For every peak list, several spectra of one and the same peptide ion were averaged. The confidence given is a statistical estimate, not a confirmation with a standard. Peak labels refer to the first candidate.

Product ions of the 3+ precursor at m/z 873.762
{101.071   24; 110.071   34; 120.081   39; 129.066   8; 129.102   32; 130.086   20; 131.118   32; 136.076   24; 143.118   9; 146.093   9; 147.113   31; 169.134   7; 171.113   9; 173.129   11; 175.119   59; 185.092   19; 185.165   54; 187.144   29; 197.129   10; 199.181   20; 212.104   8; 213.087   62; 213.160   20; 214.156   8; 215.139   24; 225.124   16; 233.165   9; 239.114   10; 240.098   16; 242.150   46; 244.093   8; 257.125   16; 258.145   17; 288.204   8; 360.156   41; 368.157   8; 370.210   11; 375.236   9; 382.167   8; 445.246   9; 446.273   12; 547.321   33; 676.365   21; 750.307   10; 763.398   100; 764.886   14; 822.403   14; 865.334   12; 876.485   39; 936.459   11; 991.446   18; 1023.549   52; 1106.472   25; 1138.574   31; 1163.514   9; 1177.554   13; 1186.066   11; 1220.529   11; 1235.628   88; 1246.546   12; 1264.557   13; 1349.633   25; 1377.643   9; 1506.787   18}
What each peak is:
175.12: y(1)
288.20: y(2)
375.24: y(3)
446.27: y(4)
547.32: y(5)
676.37: y(6)
763.40: y(7)
876.49: y(8)
1023.55: y(9)
1138.57: y(10)
1235.63: y(11)
242.15: b(2)
370.21: b(3)
225.12: b(2)-NH3
214.16: a(2)
360.16: int(PDF)
101.07: immonium Q
120.08: immonium F
Potential peptides:
1. IQQQQDIDNGMLPDFISETASIR (0.99)
Modified residues: none | Formula: C111H179N31O40S | Bond coverage: 13 of 22 | Order not fixed by the main ion series: I1-Q2, Q4-L12

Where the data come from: Sampled organism(s): Escherichia coli. Ions fragmented via HCD.